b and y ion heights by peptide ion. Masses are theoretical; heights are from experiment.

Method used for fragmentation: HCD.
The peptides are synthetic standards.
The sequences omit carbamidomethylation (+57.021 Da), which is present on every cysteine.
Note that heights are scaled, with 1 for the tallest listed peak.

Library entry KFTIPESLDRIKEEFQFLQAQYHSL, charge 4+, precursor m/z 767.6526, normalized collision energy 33
110.07 0.744 Imm-H
132.10 0.051 y1
219.13 0.154 y2
276.17 0.410 b2
294.18 0.026 b5++
324.16 0.026 y5++
356.19 1.000 y3
377.22 0.154 b3
423.71 0.077 y7++
480.25 0.077 y8++
490.30 0.564 b4
519.26 0.410 y4
562.97 0.026 b14+++
594.32 0.154 b10++
612.00 0.103 b15+++
647.31 0.256 y5
650.87 0.205 b11++
654.68 0.051 b16+++
703.71 0.077 b17+++
714.91 0.077 b12++
718.35 0.744 y6
779.44 0.077 b13++
803.43 0.077 b7
807.77 0.026 b20+++
843.96 0.154 b14++
846.41 0.462 y7
860.10 0.103 y21+++
917.49 0.128 b15++
931.48 0.077 y23+++
959.49 0.333 y8
981.52 0.154 b16++
1031.54 0.051 b9
1055.05 0.103 b17++
1106.56 0.180 y9
1111.60 0.051 b18++
1289.65 0.051 y21++

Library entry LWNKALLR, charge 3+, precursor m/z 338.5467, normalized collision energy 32
175.12 0.680 y1
288.20 0.290 y2
300.17 0.030 b2
300.71 0.040 y5++
357.73 0.060 y6++
401.29 0.560 y3
472.32 1.000 y4
600.42 0.490 y5
714.46 0.490 y6

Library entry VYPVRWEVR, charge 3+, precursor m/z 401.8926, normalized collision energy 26
175.12 0.030 y1
263.14 0.030 b2
274.19 0.100 y2
422.74 0.040 y6++
471.27 1.000 y7++
552.80 0.130 y8++
589.31 0.020 y4

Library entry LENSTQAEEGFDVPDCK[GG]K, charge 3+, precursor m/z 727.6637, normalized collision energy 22
147.11 0.010 y1
243.13 0.270 b2
357.18 0.070 b3
381.18 0.400 y5++
430.72 0.090 y6++
444.21 0.040 b4
488.23 0.020 y7++
545.26 0.030 b5
549.28 0.040 y3
561.77 0.020 y8++
590.28 0.040 y9++
654.80 0.040 y10++
664.31 0.030 y4
673.32 0.080 b6
719.32 0.050 y11++
744.35 0.050 b7
754.84 0.120 y12++
761.36 1.000 y5
818.87 0.080 y13++
860.43 0.120 y6
869.39 0.140 y14++
873.39 0.050 b8
912.91 0.150 y15++
969.93 0.710 y16++
975.46 0.150 y7
1002.44 0.050 b9
1034.45 0.120 y17++
1059.46 0.080 b10
1122.52 0.030 y8
1179.55 0.060 y9
1206.53 0.010 b11
1308.59 0.020 y10
1321.55 0.180 b12
1420.62 0.040 b13
1437.63 0.010 y11

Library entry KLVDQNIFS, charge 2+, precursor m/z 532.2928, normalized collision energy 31
106.05 0.130 y1
242.19 0.030 b2
253.12 0.500 y2
341.25 0.180 b3
349.70 0.090 b6++
406.24 0.040 b7++
456.28 0.090 b4
584.34 0.170 b5
698.38 1.000 b6
811.47 0.920 b7
958.54 0.050 b8